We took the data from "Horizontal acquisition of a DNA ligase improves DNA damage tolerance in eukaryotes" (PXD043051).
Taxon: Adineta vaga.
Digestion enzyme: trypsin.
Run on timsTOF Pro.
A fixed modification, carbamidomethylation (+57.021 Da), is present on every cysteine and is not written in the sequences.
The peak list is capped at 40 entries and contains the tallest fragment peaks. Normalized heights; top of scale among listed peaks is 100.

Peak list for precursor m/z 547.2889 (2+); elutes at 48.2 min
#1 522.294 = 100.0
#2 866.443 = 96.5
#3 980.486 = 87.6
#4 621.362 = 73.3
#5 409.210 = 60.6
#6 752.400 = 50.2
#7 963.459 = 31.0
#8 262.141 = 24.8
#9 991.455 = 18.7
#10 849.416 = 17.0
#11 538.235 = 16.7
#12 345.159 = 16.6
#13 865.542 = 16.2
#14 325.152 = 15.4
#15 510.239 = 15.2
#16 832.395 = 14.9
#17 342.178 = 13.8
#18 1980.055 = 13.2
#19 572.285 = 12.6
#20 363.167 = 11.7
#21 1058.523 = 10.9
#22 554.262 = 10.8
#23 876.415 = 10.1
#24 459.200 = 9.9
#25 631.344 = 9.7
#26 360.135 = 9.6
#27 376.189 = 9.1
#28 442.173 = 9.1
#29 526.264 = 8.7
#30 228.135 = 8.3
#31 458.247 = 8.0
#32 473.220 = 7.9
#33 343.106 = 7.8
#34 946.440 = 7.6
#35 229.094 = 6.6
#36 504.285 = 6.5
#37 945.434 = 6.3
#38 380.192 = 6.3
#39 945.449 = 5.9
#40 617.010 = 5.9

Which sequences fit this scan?
#1 LNNMVLFDK (high)

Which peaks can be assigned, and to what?
  228.14 b2
  229.09 internal NN
  262.14 y2
  325.15 b3-NH3
  342.18 b3
  345.16 internal NMV
  360.14 internal NNM
  376.19 internal LFD
  409.21 y3
  458.25 internal NMVL
  459.20 internal NNMV
  473.22 b4
  504.29 y4-H2O
  522.29 y4
  572.29 b5
  621.36 y5
  752.40 y6
  849.42 y7-NH3
  866.44 y7
  963.46 y8-NH3
  980.49 y8

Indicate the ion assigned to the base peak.
m/z: 522.294 | Ion: y4 | Description: the last 4 residues (LFDK), charge 1+

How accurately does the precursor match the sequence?
Calculation gives m/z 547.2892, hence an error of -0.5 ppm.